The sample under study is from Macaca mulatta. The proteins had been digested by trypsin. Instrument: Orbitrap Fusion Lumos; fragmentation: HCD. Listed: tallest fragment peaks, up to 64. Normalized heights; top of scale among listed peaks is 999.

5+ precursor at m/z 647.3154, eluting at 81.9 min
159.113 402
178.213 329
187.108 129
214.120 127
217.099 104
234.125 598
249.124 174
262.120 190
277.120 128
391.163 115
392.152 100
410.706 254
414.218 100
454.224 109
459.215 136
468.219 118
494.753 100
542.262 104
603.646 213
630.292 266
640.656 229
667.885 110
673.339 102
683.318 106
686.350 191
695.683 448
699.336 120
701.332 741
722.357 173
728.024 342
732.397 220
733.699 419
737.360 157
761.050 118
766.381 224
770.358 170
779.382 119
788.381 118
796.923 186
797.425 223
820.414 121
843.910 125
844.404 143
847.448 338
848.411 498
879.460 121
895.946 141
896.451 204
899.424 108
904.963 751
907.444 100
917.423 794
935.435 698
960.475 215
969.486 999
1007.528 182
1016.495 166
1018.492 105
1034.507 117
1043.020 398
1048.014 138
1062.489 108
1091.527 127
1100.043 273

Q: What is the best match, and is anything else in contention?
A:
1) LYHSEAFSVNFEDTEEAKKQINNYVEK [99%]

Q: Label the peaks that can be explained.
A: 766.381 [y6]; 879.460 [y7]; 1007.528 [y8]; 667.885 [y11++]; 732.397 [y12++]; 796.923 [y13++]; 847.448 [y14++]; 904.963 [y15++]; 603.646 [y15+++]; 969.486 [y16++]; 1043.020 [y17++]; 695.683 [y17+++]; 1100.043 [y18++]; 733.699 [y18+++]; 414.218 [b3]; 630.292 [b5]; 701.332 [b6]; 848.411 [b7]; 935.435 [b8]; 468.219 [b8++]; 1034.507 [b9]; 770.358 [b13++]; 896.451 [y15-NH3++]; 960.475 [y16-H2O++]; 1091.527 [y18-NH3++]; 683.318 [b6-H2O]; 917.423 [b8-H2O]; 459.215 [b8-H2O++]; 1016.495 [b9-H2O]; 673.339 [a6]; 907.444 [a8]; 159.113 [internal SV-CO]; 187.108 [internal SV]; 214.120 [internal VN]; 234.125 [internal NF-CO]; 249.124 [internal FE-CO]; 262.120 [internal NF]; 277.120 [internal FE]; 391.163 [internal NFE]; 392.152 [internal FED]; 797.425 [y13++ isotope]

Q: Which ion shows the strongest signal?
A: The ion observed at m/z 969.486 is y16++. It represents the last 16 residues (EDTEEAKKQINNYVEK), charge 2+.

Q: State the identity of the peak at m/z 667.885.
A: The ion observed at m/z 667.885 is y11++. It represents the last 11 residues (AKKQINNYVEK), charge 2+.

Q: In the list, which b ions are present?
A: b3, b5, b6, b7, b8, b9 and b13.